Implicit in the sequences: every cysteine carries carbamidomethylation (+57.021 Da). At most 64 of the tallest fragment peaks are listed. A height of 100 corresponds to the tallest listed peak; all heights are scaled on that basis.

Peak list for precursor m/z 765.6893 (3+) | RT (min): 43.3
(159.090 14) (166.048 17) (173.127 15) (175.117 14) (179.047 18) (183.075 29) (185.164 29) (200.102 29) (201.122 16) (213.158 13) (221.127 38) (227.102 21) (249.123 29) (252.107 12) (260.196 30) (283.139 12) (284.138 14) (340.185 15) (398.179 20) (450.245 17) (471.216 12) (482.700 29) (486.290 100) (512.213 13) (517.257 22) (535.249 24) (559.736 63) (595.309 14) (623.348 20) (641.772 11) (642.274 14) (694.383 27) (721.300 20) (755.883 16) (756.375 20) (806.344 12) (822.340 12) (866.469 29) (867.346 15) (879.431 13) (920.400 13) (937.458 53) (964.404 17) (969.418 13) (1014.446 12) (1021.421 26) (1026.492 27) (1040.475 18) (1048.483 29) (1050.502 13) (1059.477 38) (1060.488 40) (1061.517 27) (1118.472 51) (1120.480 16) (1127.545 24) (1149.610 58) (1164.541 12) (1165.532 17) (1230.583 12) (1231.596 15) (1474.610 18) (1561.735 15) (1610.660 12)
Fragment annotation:
ion	m/z
y2 +LK	260.196
y4 +PE	486.290
y5 +H	623.348
y6 +A	694.383
y8 +TA	866.469
y9 +C	1026.492
y10 +T	1127.545
y14	1561.735
y18(2+)	1048.483
b2 +AQ	200.102
b8	920.400
b2-17	183.075
int(PEL)	340.185
int(PWN)	398.179
int(PWNHGE)	721.300
imm W	159.090
Proposed peptide: AQPWNHGETFTCTAAHPELK
ID confidence: 99%
Modifications: only the fixed ones | Molecular formula: C101H147N29O31S | Theoretical neutral mass: 2294.0539 Da | Matched intensity: 30% | Backbone bonds with an ion: 10 of 19 | Neutral mass: 2294.046 Da | Specificity: one end was not made by the enzyme

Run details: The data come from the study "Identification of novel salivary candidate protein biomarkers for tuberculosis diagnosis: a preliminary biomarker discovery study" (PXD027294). The biological source of the sample is Homo sapiens. The sample was digested using trypsin. The instrument was Q Exactive, and the fragmentation method was HCD.